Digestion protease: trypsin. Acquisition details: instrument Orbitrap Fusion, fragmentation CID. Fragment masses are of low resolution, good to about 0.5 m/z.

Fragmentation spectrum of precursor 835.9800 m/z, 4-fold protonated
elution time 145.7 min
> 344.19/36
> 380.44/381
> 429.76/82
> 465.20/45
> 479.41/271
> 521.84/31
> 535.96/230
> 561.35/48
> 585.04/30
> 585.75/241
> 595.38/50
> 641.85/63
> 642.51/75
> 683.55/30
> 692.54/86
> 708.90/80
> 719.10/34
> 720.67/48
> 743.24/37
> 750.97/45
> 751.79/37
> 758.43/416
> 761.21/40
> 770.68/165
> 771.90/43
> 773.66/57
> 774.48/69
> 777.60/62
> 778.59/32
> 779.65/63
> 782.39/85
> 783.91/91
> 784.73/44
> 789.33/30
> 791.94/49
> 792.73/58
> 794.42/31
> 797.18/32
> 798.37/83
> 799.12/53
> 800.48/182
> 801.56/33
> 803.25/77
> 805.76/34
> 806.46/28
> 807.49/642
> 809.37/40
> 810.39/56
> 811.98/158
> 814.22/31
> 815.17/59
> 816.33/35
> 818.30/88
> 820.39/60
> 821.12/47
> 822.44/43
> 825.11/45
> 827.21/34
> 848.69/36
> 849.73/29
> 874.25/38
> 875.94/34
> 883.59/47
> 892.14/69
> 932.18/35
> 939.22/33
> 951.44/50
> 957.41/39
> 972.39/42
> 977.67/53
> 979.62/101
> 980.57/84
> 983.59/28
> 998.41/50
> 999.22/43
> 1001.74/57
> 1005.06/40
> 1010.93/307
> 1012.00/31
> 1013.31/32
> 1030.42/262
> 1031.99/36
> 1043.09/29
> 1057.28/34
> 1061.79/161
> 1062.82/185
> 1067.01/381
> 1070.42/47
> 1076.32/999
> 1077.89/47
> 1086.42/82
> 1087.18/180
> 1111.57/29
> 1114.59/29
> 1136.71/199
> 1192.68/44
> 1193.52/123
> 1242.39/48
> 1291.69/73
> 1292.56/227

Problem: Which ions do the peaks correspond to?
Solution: 380.44: b3^2; 429.76: b4^2; 479.41: b5^2; 535.96: b6^2; 585.75: b7^2; 692.54: b9^2; 979.62: y18^2; 1010.93: b24^3; 1030.42: y19^2; 1076.32: b26^3; 1086.42: y20^2

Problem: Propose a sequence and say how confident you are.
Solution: (tmt)-K(tmt)GDVVIVLTGWRPGSGFTNTMRVVPVP, 99%